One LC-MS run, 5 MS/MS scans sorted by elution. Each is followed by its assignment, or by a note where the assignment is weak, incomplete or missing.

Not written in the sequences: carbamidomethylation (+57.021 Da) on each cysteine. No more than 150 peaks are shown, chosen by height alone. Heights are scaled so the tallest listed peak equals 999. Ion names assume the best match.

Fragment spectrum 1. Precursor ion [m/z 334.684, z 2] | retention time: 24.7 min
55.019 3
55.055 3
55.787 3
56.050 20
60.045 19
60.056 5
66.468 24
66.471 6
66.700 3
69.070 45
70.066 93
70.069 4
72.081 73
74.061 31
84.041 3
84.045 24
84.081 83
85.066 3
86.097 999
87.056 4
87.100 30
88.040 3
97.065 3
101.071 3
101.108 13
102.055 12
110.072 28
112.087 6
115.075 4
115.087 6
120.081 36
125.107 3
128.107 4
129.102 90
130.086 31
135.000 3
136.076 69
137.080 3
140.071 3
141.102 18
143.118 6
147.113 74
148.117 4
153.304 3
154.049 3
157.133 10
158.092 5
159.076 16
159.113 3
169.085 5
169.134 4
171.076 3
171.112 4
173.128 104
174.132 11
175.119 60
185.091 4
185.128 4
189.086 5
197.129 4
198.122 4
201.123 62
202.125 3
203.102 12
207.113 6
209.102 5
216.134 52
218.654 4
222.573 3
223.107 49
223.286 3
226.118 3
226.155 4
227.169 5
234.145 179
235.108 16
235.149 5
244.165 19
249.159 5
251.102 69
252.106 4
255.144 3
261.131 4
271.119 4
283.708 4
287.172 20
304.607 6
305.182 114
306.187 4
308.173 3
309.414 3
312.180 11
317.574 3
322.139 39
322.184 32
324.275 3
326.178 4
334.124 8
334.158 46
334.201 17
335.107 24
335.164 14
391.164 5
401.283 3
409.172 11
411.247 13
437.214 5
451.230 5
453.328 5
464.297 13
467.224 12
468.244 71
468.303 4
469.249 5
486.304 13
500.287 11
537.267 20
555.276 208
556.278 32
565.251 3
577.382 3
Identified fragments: -
Peptide matches: none found

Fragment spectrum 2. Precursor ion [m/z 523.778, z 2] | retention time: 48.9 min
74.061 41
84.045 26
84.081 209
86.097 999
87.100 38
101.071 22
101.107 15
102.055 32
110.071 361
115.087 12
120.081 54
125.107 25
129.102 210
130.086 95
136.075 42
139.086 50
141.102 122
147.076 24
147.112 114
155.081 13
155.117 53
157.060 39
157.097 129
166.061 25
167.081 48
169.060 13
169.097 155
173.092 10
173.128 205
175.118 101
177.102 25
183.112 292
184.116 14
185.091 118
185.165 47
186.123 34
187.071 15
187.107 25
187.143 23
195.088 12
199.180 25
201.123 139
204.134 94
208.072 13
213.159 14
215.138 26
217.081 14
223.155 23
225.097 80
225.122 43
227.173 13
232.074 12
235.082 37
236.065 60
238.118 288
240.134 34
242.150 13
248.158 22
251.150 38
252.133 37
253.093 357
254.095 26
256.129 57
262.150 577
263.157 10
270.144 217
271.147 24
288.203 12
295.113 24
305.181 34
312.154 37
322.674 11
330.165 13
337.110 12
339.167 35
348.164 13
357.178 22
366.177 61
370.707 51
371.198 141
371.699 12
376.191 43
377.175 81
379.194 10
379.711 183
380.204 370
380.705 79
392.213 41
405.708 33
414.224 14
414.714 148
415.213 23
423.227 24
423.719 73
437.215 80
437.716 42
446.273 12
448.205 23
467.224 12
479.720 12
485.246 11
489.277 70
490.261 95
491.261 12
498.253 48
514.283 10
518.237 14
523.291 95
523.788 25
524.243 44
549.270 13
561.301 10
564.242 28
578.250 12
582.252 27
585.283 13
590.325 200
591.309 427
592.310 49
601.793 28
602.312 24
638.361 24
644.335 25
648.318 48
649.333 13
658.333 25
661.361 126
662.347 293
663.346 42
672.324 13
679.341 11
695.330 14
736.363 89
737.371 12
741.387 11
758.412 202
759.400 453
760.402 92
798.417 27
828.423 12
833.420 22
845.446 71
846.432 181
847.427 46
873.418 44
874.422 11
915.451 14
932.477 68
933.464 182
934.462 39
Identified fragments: -
Peptide matches: not identified

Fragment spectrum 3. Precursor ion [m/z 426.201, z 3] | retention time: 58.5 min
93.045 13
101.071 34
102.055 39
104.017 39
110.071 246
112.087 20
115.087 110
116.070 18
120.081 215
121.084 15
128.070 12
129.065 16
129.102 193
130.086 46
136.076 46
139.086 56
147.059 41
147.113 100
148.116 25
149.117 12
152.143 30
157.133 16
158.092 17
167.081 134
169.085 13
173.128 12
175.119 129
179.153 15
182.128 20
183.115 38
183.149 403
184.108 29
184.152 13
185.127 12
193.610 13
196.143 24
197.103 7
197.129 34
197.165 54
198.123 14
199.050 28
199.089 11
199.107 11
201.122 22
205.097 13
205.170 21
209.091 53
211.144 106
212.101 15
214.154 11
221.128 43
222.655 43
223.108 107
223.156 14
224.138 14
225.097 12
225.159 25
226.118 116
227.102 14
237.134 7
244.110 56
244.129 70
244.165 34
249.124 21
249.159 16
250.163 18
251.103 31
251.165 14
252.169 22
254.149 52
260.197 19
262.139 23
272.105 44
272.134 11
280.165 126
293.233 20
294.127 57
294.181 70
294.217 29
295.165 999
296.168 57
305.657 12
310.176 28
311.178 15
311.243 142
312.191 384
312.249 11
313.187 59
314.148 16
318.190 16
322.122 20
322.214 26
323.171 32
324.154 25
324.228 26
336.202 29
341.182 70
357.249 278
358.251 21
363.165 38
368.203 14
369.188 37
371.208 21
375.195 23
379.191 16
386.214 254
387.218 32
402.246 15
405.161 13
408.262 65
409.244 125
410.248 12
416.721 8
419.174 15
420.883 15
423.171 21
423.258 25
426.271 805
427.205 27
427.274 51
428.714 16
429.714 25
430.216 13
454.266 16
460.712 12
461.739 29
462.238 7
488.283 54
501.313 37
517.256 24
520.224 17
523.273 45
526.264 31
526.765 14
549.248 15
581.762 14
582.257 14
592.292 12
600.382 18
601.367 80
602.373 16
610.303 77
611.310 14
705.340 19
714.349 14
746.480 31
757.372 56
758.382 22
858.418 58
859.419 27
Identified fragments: -
Peptide matches: not identified

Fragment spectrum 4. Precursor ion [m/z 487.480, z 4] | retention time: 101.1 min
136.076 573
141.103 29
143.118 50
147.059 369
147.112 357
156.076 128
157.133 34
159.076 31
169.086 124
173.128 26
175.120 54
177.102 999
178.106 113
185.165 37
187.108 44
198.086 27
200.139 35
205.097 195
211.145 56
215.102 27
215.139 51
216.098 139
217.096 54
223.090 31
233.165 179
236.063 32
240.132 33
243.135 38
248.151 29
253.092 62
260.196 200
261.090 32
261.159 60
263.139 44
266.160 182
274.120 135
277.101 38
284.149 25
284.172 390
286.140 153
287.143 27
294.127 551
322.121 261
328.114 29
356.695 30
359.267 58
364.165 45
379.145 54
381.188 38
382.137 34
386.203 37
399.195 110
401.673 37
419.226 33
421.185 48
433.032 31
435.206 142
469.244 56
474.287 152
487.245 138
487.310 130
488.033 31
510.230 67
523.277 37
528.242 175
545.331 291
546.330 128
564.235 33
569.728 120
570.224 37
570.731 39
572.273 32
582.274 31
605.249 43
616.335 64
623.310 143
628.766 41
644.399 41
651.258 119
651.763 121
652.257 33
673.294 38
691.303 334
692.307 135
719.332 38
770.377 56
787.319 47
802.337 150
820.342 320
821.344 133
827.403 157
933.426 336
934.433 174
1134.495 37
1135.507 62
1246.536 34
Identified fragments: -
Peptide matches: unknown

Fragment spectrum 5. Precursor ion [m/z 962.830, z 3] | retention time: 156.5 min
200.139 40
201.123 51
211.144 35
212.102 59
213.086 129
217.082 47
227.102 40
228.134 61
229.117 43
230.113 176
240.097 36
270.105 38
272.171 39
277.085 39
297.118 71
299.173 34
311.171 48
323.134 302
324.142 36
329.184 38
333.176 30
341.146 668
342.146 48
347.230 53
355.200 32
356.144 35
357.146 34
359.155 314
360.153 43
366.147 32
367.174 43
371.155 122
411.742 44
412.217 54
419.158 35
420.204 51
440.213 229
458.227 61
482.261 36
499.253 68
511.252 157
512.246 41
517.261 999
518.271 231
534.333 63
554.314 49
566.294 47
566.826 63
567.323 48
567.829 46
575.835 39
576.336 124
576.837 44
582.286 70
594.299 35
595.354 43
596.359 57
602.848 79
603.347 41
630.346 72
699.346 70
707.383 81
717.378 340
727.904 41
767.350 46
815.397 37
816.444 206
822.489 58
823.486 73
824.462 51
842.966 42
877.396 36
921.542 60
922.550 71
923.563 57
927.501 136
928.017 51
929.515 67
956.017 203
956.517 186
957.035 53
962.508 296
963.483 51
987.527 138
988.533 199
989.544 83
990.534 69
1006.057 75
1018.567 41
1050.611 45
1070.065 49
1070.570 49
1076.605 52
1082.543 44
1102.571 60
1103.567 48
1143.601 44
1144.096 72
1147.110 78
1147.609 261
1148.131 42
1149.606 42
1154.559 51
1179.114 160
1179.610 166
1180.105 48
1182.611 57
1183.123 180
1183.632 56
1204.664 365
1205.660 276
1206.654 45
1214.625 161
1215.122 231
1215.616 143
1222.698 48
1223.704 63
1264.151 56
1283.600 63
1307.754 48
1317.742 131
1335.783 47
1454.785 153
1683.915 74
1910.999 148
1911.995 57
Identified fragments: -
Peptide matches: none found

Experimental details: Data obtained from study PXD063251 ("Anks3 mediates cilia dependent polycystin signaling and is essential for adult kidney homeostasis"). Source organism: Mus musculus. Experimental condition: strain: Pkd1 flox/flox; Pax8rtTA; TetOCre; material: primary kidney cell culture; extract: anti-Anks3 immunoprecipitate, 75 kDa gel band. The peptides result from digestion with trypsin. MS used: Q Exactive Plus.